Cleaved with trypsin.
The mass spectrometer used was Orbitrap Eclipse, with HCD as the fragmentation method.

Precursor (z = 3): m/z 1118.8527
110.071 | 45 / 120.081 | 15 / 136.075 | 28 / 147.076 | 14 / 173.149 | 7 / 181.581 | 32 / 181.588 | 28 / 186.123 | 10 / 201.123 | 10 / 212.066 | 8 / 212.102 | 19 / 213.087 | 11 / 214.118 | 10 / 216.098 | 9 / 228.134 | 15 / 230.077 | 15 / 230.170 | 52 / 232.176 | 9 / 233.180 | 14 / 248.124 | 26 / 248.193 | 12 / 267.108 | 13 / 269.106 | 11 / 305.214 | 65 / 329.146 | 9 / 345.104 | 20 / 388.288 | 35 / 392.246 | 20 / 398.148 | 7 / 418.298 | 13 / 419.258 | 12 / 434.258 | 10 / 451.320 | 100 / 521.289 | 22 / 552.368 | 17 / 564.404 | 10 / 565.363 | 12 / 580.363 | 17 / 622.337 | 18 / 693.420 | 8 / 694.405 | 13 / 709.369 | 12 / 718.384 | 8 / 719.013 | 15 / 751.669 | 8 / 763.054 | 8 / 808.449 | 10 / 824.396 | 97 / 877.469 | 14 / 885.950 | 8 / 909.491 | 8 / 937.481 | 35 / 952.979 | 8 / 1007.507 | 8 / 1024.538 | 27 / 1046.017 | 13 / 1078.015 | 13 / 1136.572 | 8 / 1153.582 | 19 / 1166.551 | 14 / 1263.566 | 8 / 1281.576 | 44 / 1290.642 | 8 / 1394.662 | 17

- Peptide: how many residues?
  The peptide has 23 residues.

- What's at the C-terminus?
  Lysine, written K.

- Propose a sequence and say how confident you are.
  [TMTpro]-SETSDINDDLINVDMHEFS[Phospho]NNEK[TMTpro] (confidence 0.99)

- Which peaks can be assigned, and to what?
  451.320 [y1+], 580.363 [y2+], 694.405 [y3+], 808.449 [y4+], 392.246 [b1+], 521.289 [b2+], 622.337 [b3+], 709.369 [b4+], 824.396 [b5+], 937.481 [b6+], 1166.551 [b8+], 1281.576 [b9+], 1394.662 [b10+], 877.469 [y5-H3PO4+], 1024.538 [y6-H3PO4+], 1153.582 [y7-H3PO4+], 1290.642 [y8-H3PO4+], 1046.017 [y15-H3PO4++], 1263.566 [b9-H2O+], 909.491 [a6+], 186.123 [int(NV-CO)], 214.118 [int(NV)], 228.134 [int(IN)], 230.077 [int(ND)], 267.108 [int(HE)], 269.106 [int(MH)], 329.146 [int(NVD)], 345.104 [int(NDD)], 398.148 [int(MHE)], 110.071 [imm(H)], 120.081 [imm(F)], 305.214 [whole tag]

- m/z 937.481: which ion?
  mz=937.481; ion=b6+; description=the first 6 residues (SETSDI), charge 1+

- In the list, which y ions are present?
  y1, y2, y3 and y4.